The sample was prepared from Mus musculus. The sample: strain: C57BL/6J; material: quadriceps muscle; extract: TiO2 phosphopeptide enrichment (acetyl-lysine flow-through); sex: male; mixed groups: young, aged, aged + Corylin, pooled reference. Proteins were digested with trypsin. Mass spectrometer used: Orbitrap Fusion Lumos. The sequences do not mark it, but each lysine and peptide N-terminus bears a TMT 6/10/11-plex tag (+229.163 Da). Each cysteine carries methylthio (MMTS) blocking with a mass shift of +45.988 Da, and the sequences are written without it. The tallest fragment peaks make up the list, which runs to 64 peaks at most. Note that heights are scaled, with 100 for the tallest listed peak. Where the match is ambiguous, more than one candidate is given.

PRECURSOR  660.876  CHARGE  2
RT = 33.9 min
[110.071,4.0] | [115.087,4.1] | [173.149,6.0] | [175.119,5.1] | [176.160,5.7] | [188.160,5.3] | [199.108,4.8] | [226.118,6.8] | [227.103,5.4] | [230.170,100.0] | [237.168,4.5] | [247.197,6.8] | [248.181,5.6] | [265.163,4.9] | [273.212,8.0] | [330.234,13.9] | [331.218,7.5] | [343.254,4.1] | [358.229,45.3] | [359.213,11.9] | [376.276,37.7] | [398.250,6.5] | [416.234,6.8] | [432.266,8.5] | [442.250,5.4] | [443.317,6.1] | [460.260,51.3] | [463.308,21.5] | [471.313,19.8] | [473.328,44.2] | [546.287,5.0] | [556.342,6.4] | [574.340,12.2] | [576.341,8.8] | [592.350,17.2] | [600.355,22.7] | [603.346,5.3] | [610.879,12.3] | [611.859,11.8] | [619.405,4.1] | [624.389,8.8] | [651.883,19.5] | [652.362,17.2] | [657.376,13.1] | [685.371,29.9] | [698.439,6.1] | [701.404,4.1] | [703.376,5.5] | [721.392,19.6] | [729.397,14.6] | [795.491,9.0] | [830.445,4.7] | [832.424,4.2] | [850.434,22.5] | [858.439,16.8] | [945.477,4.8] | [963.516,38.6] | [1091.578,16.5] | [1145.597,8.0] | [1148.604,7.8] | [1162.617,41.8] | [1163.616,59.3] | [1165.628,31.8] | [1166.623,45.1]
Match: QLEEESK
Assignment confidence: 99%
Next best: none
Modifications: only the fixed ones; Share of listed intensity explained: 44%; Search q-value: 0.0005
Fragment matches:
230.170	intact tag
330.234	a1
358.229	b1
376.276	y1
443.317	a2
463.308	y2
471.313	b2
574.340	y3-H2O
592.350	y3
600.355	b3
652.362	precursor-NH3^2
701.404	a4
703.376	y4-H2O
721.392	y4
729.397	b4
830.445	a5
832.424	y5-H2O
850.434	y5
858.439	b5
945.477	b6
963.516	y6